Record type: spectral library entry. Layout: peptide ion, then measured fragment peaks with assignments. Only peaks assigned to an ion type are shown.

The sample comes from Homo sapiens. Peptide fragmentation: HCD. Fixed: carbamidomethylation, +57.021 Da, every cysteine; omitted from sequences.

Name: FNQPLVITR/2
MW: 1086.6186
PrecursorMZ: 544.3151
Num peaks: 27
120.081 38 imm. F
175.118 8 y1
183.148 3 internal PL-CO
211.143 5 internal PL
234.123 3 a2
243.108 4 internal NQ
244.107 3 b2-H2O
245.091 11 b2-NH3
259.139 3 y2-NH3
262.118 23 b2
276.166 8 y2
310.211 6 internal PLV
349.731 2 y6++
372.221 2 y3-NH3
373.149 7 b3-NH3
389.249 19 y3
390.176 6 b3
404.754 15 y7-H2O++
423.295 2 internal PLVI
488.317 12 y4
601.401 14 y5
681.430 4 y6-NH3
698.453 100 y6
808.501 2 y7-H2O
809.488 8 y7-NH3
826.511 10 y7
940.563 2 y8
How sure: 99%

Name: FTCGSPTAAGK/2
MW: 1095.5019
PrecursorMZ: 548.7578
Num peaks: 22
120.081 100 imm. F
129.102 50 y1-H2O
130.086 14 y1-NH3
133.043 37 imm. C(cam)
147.113 25 y1
186.123 7 y2-H2O
204.134 22 y2
218.059 12 internal CG
221.128 62 a2
231.113 11 b2-H2O
249.123 19 b2
262.085 10 internal TC
275.171 20 y3
305.092 14 internal CGS
346.208 14 y4
391.143 7 b3-H2O
424.699 11 y9++
544.309 46 y6
631.339 16 y7
688.362 47 y8
848.391 39 y9
949.435 8 y10
How sure: 99%

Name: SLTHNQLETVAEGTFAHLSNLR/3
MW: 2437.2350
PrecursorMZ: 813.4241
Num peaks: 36
102.056 22 imm. E
110.072 100 imm. H
120.081 96 imm. F
173.129 39 a2
175.119 29 y1
201.124 35 b2
215.139 39 internal LT
243.134 30 internal LE
370.214 38 y6++
439.231 23 b4
479.267 20 y8++
489.279 54 y4
503.752 22 b9-H2O++
512.758 22 b9++
553.280 34 b5
558.302 34 y10++
602.363 55 y5
658.347 21 y12++
681.332 25 b6
713.033 37 y19+++
739.423 71 y6
746.715 32 y20+++
794.418 20 b7
807.419 31 precursor-H2O+++
810.460 56 y7
822.922 17 y15++
923.464 28 b8
957.529 44 y8
1000.521 22 y18++
1001.017 31 y18++ iso1
1006.498 29 b9-H2O
1024.510 28 b9
1115.599 52 y10
1123.579 17 b10
1244.644 34 y11
1315.680 45 y12
How sure: 99%